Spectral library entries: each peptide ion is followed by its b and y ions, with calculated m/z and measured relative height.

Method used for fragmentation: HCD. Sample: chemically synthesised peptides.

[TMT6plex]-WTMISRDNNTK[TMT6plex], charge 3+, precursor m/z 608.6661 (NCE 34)
376.28;0.500 (y1)
416.25;0.500 (b1)
477.32;0.500 (y2)
502.78;0.167 (b6 2+)
517.30;0.333 (b2)
560.29;0.333 (b7 2+)
591.37;0.333 (y3)
648.34;0.667 (b3)
654.35;0.333 (y9 2+)
704.87;1.000 (y10 2+)
761.42;0.500 (b4)
820.44;0.333 (y5)
848.45;0.167 (b5)

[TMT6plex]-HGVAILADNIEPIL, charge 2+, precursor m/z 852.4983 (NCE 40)
132.10;0.010 (y1)
245.19;0.170 (y2)
342.24;0.200 (y3)
367.23;0.240 (b1)
424.25;0.210 (b2)
446.28;0.040 (b7 2+)
503.80;0.130 (b8 2+)
523.32;0.440 (b3)
560.82;0.030 (b9 2+)
594.36;1.000 (b4)
617.36;0.040 (b10 2+)
707.44;0.720 (b5)
820.52;0.270 (b6)
891.56;0.080 (b7)
1006.59;0.160 (b8)
1120.63;0.170 (b9)
1233.72;0.020 (b10)
1362.76;0.020 (b11)

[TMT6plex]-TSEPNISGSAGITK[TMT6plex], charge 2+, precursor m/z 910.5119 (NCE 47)
331.22;1.000 (b1)
376.28;0.610 (y1)
418.25;0.810 (b2)
475.28;0.030 (y8 2+)
477.32;0.480 (y2)
547.29;0.760 (b3)
590.41;0.060 (y3)
644.35;0.090 (b4)
647.43;0.140 (y4)
718.47;0.060 (y5)
758.39;0.340 (b5)
805.50;0.030 (y6)
862.52;0.050 (y7)
871.47;0.040 (b6)
949.55;0.050 (y8)
958.50;0.020 (b7)
1015.53;0.020 (b8)
1102.56;0.030 (b9)

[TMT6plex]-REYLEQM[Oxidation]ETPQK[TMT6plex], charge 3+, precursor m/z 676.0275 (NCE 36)
258.16;0.030 (b2 2+)
301.20;0.330 (y3 2+)
339.69;0.020 (b3 2+)
351.72;0.050 (y4 2+)
376.28;0.260 (y1)
386.27;0.020 (b1)
396.23;0.030 (b4 2+)
460.76;0.200 (b5 2+)
504.33;0.180 (y2)
515.31;0.020 (b2)
524.78;0.290 (b6 2+)
598.30;0.100 (b7 2+)
601.39;1.000 (y3)
662.82;0.190 (b8 2+)
678.38;0.020 (b3)
702.43;0.190 (y4)
713.35;0.090 (b9 2+)
791.46;0.040 (b4)
831.48;0.090 (y5)
920.50;0.120 (b5)
978.51;0.010 (y6)
1048.56;0.080 (b6)
1324.64;0.020 (b8)
1425.69;0.010 (b9)

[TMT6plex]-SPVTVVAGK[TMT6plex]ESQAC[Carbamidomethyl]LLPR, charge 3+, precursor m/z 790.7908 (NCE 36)
175.12;0.562 (y1)
272.17;0.312 (y2)
317.20;0.875 (b1)
385.26;0.125 (y3)
614.37;0.250 (b4)
649.42;0.125 (b9 2+)
658.37;0.062 (y5)
713.44;0.375 (b5)
713.94;0.125 (b10 2+)
715.90;0.062 (y10 2+)
729.41;0.125 (y6)
744.41;0.312 (y11 2+)
757.45;0.125 (b11 2+)
779.93;0.250 (y12 2+)
812.51;0.188 (b6)
821.48;0.188 (b12 2+)
829.47;0.312 (y13 2+)
857.00;0.188 (b13 2+)
879.00;0.125 (y14 2+)
883.55;0.125 (b7)
929.52;0.375 (y15 2+)
937.02;0.375 (b14 2+)
944.50;0.250 (y8)
979.06;0.062 (y16 2+)
993.56;0.188 (b15 2+)
1027.59;1.000 (y17 2+)
1050.10;0.250 (b16 2+)
1073.54;0.250 (y9)
1098.63;0.312 (b17 2+)
1487.82;0.188 (y11)
1558.86;0.125 (y12)

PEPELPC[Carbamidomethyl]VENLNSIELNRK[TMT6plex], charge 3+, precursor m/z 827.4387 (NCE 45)
227.10;1.000 (b2)
324.16;0.030 (b3)
376.28;0.290 (y1)
380.26;0.020 (y4 2+)
453.20;0.040 (b4)
501.32;0.020 (y6 2+)
532.38;0.010 (y2)
544.83;0.020 (y7 2+)
601.86;0.020 (y8 2+)
658.40;0.040 (y9 2+)
715.42;0.040 (y10 2+)
759.50;0.040 (y4)
888.55;0.040 (y5)
909.49;0.020 (y13 2+)
958.02;0.020 (y14 2+)
1001.63;0.040 (y6)
1088.66;0.060 (y7)
1202.71;0.090 (y8)
1315.79;0.030 (y9)
1429.83;0.040 (y10)
1558.88;0.030 (y11)

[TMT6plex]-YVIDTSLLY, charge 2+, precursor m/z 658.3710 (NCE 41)
182.08;0.140 (y1)
295.17;0.090 (y2)
393.23;0.440 (b1)
492.30;0.960 (b2)
605.39;0.600 (b3)
720.41;1.000 (b4)
821.46;0.480 (b5)
908.49;0.590 (b6)
1021.58;0.030 (b7)

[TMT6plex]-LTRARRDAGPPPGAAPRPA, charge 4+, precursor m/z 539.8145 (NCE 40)
187.11;0.220 (y2)
300.71;0.060 (b3 2+)
328.55;0.090 (b6 3+)
366.89;0.080 (b7 3+)
368.71;0.060 (y8 2+)
409.58;0.100 (b9 3+)
417.24;0.140 (y9 2+)
440.26;0.220 (y4)
441.93;0.360 (b10 3+)
474.28;0.400 (b11 3+)
492.32;0.040 (b6 2+)
506.63;0.060 (b12 3+)
511.30;0.130 (y5)
525.64;0.070 (b13 3+)
549.32;0.110 (b14 3+)
573.00;0.050 (b15 3+)
582.34;0.110 (y6)
605.35;0.230 (b16 3+)
639.36;0.430 (y7)
665.35;0.090 (y14 2+)
736.41;1.000 (y8)
833.46;0.290 (y9)
858.99;0.050 (b15 2+)
930.52;0.040 (y10)
1058.57;0.080 (y12)

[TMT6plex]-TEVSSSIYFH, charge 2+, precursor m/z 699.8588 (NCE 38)
156.08;1.000 (y1)
303.15;0.250 (y2)
331.22;0.040 (b1)
460.26;0.180 (b2)
466.21;0.060 (y3)
559.33;0.160 (b3)
646.36;0.120 (b4)
733.39;0.160 (b5)
820.42;0.520 (b6)
933.51;0.270 (b7)
1096.57;0.160 (b8)
1243.64;0.020 (b9)

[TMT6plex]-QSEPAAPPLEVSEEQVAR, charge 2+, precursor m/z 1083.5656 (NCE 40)
175.12;0.370 (y1)
246.16;0.090 (y2)
345.22;0.070 (y3)
358.23;0.900 (b1)
445.26;0.660 (b2)
473.28;0.270 (y4)
574.30;1.000 (b3)
602.33;0.280 (y5)
671.36;0.320 (b4)
677.35;0.070 (y12 2+)
731.37;0.060 (y6)
742.39;0.730 (b5)
813.43;0.650 (b6)
818.40;0.150 (y7)
910.48;0.030 (b7)
917.47;0.300 (y8)
1046.51;0.120 (y9)
1159.60;0.070 (y10)
1249.66;0.040 (b10)
1256.65;0.220 (y11)
1353.70;0.680 (y12)
1424.74;0.140 (y13)
1495.78;0.060 (y14)
1592.83;0.490 (y15)
1721.87;0.020 (y16)
1808.90;0.070 (y17)
1992.01;0.030 (b17)

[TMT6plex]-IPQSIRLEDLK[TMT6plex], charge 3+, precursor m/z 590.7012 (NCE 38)
343.25;0.560 (b1)
376.28;0.160 (y1)
462.80;0.070 (b6 2+)
489.36;0.430 (y2)
501.81;0.010 (y6 2+)
558.35;0.020 (y7 2+)
568.37;0.070 (b3)
583.86;0.070 (b8 2+)
601.87;0.030 (y8 2+)
604.39;0.130 (y3)
641.37;0.350 (b9 2+)
655.40;0.110 (b4)
665.90;0.020 (y9 2+)
697.91;0.020 (b10 2+)
714.42;1.000 (y10 2+)
733.43;0.100 (y4)
768.48;0.030 (b5)
846.51;0.090 (y5)

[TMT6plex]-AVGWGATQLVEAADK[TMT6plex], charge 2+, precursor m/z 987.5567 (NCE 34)
301.21;0.630 (b1)
376.28;1.000 (y1)
400.28;0.420 (b2)
457.30;0.410 (b3)
491.30;0.200 (y2)
562.34;0.220 (y3)
633.38;0.320 (y4)
643.38;0.260 (b4)
700.40;0.290 (b5)
762.42;0.290 (y5)
771.44;0.260 (b6)
861.49;0.240 (y6)
872.48;0.180 (b7)
974.57;0.170 (y7)
1000.54;0.290 (b8)
1102.63;0.080 (y8)
1113.63;0.260 (b9)
1203.68;0.110 (y9)
1212.69;0.150 (b10)
1274.72;0.060 (y10)
1331.74;0.170 (y11)
1341.74;0.140 (b11)
1412.77;0.070 (b12)
1483.81;0.040 (b13)
1517.82;0.050 (y12)
1574.84;0.130 (y13)
1598.84;0.100 (b14)
1673.91;0.050 (y14)